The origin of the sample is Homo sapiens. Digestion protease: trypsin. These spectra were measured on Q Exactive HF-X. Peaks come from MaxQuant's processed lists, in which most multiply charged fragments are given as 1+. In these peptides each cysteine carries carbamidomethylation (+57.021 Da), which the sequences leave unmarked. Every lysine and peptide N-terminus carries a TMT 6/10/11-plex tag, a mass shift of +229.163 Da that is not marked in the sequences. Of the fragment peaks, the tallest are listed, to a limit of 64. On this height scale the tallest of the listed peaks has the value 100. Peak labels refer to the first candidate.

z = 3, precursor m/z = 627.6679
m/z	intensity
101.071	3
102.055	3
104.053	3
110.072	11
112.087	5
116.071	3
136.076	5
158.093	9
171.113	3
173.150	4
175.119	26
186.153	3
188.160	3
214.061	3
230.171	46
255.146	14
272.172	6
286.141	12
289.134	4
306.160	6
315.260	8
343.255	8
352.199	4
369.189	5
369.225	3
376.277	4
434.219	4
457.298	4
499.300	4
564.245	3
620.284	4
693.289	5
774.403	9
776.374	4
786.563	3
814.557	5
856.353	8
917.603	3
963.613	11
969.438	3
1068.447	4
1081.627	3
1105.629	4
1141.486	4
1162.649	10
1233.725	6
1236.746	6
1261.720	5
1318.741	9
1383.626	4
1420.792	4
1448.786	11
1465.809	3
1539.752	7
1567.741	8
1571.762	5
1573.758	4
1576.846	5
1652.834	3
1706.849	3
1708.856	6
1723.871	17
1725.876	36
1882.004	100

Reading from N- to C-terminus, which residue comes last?
Arginine (R).

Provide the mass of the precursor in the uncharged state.
1879.982 Da, i.e. (m/z − 1.00728) × 3.

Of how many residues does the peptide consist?
Residues: 12.

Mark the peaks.
175.119 [y1 +R], 306.160 [y2 +M], 434.219 [y3 +Q], 620.284 [y5 +GE], 776.374 [y7 +GV], 343.255 [b1 +L], 457.298 [b2 +N], 814.557 [b3 +K], 1105.629 [b5 +MC], 1162.649 [b6 +G], 1261.720 [b7 +V], 1318.741 [b8 +G], 158.093 [y1-NH3], 289.134 [y2-NH3], 315.260 [a1], 786.563 [a3], 1233.725 [a7], 286.141 [int VGE], 101.071 [Q immonium], 102.055 [E immonium], 104.053 [M immonium], 112.087 [R-NH3 immonium], 230.171 [tag ion]

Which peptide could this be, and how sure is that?
LNKMCGVGEQMR - high

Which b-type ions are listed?
b1, b2, b3, b5, b6, b7 and b8.